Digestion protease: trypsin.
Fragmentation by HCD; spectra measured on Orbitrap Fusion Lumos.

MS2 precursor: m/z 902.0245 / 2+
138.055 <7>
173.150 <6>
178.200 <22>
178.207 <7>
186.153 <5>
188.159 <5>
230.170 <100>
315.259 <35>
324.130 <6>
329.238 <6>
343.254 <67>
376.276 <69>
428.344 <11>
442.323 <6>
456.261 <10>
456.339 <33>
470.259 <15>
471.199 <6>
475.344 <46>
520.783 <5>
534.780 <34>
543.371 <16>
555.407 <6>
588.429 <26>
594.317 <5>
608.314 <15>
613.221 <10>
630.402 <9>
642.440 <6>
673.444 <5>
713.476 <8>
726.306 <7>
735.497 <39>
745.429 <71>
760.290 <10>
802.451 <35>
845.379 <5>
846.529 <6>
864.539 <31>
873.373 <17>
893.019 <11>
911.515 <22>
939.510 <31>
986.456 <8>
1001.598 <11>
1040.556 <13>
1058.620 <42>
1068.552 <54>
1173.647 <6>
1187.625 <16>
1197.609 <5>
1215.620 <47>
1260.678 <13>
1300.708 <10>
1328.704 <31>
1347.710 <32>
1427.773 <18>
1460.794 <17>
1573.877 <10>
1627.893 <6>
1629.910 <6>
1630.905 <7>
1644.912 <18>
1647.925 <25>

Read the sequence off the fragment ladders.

Precursor: m/z 902.0245; charge: 2+; neutral mass: 1802.034 Da.

y ions: C-terminus first, starting mass water plus a proton (19.018):
y1 376.276: +357.258 = K(+229.16)
y2 475.344: +99.068 = V
y3 588.429: +113.085 = L/I
y4 735.497: +147.068 = F
y5 864.539: +129.042 = E
y6 1001.598: +137.059 = H
y7 1058.620: +57.022 = G
y8 1173.647: +115.027 = D
y9 1260.678: +87.031 = S
y10 1347.710: +87.032 = S
y11 1460.794: +113.084 = L/I
Gap between the last y ion and the whole peptide (MH+): 342.25 = L/I with the terminal +229.16

Reading the b ions from the N-terminus, with a proton (1.007) as the start:
b1 343.254: +342.247 = L/I with the terminal +229.16
b2 456.339: +113.085 = L/I
b3 543.371: +87.032 = S
b4 630.402: +87.031 = S
b5 745.429: +115.027 = D
b6 802.451: +57.022 = G
b7 939.510: +137.059 = H
b8 1068.552: +129.042 = E
b9 1215.620: +147.068 = F
b10 1328.704: +113.084 = L/I
b11 1427.773: +99.069 = V
MH+ minus water minus the last b ion: 357.26 = K(+229.16)

Spectrum assigned to [+229.1629]-LISSDGHEFIVK[+229.1629] (calc. 1802.034 Da). Note that the steps do not separate L from I.

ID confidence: near certain, 99%
Identified fragments:
376.276  y1 +K[+229.1629]
475.344  y2 +V
588.429  y3 +I
735.497  y4 +F
864.539  y5 +E
1001.598  y6 +H
1058.620  y7 +G
1173.647  y8 +D
1260.678  y9 +S
1347.710  y10 +S
1460.794  y11 +I
343.254  b1 +[+229.1629]-L
456.339  b2 +I
543.371  b3 +S
630.402  b4 +S
745.429  b5 +D
802.451  b6 +G
939.510  b7 +H
470.259  b7 2+
1068.552  b8 +E
534.780  b8 2+
1215.620  b9 +F
608.314  b9 2+
1328.704  b10 +I
1427.773  b11 +V
846.529  y5-H2O
1197.609  b9-H2O
315.259  a1
428.344  a2
911.515  a7
1040.556  a8
1187.625  a9
1300.708  a10
893.019  precursor-H2O 2+
324.130  internal GHE
471.199  internal GHEF
230.170  cleaved tag